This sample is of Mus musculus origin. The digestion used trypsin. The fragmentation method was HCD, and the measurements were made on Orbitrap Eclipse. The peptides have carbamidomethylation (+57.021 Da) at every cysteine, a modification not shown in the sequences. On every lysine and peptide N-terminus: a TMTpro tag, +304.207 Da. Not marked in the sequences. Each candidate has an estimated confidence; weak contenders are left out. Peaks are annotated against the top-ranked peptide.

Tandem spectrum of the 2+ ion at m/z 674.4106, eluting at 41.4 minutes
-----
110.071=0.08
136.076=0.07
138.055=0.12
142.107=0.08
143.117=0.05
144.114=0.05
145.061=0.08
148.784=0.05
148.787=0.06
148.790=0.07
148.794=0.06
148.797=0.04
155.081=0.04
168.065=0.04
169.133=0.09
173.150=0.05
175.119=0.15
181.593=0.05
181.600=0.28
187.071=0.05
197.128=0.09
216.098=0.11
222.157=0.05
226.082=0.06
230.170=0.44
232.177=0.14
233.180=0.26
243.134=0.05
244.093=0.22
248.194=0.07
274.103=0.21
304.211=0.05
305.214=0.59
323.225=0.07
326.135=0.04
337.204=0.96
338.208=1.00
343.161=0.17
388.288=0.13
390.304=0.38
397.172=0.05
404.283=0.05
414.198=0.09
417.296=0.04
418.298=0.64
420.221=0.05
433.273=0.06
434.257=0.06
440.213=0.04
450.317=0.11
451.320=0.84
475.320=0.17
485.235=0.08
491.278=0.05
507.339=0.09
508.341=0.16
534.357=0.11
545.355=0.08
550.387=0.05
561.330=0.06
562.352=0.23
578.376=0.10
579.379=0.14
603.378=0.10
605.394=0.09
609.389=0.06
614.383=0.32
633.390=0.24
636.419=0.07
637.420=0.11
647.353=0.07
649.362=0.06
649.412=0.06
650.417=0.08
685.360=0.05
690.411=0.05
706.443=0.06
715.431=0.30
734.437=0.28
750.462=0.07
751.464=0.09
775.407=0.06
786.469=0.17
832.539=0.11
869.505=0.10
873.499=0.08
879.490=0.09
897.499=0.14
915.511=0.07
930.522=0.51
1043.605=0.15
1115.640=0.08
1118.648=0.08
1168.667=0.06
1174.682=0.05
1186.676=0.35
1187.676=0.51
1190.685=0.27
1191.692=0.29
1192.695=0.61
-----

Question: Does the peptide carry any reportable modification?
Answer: No, none.

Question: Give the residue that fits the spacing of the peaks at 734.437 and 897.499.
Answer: For a gap of 163.062, the match is tyrosine (Y), with residue mass 163.063.

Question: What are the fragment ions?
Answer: y1 (451.320), b1 (418.298), tag ion (305.214), y6 (930.522), a1 (390.304), y2 (614.383), y3 (715.431), b5 (734.437), b4 (633.390), b3 (562.352), y4 (786.469), b2 (475.320), b6 (897.499), a3 (534.357), internal GSA (216.098), a6 (869.505), a4 (605.394), b6-18 (879.490), y5 (873.499), immonium Y (136.076), a5 (706.443)

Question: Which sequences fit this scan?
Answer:
  IGSATYK | confident

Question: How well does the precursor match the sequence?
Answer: The m/z calculates to 674.4100, so the error is +0.9 ppm.